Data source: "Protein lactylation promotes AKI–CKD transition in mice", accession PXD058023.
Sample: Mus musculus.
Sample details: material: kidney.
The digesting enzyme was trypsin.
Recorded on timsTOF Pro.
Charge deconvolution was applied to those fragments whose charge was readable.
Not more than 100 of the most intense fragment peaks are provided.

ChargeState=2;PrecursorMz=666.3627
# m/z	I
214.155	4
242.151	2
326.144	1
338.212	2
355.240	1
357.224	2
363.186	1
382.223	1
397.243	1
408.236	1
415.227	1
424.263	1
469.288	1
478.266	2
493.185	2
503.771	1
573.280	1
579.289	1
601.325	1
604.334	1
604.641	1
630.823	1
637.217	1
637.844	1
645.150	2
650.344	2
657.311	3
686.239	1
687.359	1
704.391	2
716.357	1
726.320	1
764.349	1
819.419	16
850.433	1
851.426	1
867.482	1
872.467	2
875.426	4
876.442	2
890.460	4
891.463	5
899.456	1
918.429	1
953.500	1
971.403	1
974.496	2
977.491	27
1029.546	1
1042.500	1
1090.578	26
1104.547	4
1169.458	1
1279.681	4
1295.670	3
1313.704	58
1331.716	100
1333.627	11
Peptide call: QILSADDK(hib)TVR, fairly high
Modified residues: hydroxyisobutyrylation on K8; Formula: C56H98N16O21; Monoisotopic mass: 1330.7092 Da; Cleavages seen: 5 of 10; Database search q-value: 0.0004; From protein: Serine-threonine kinase receptor-associated protein (Strap, Q9Z1Z2); Residues: 157-167; Organism: Mus musculus; Observed mass: 1330.711 Da
Fragment annotation: 704.391 -> y5, 819.419 -> y6, 890.460 -> y7, 977.491 -> y8, 1090.578 -> y9, 242.151 -> b2, 355.240 -> b3, 357.224 -> y3-H2O, 687.359 -> y5-NH3, 338.212 -> b3-NH3, 424.263 -> b4-H2O, 214.155 -> a2, 1331.716 -> p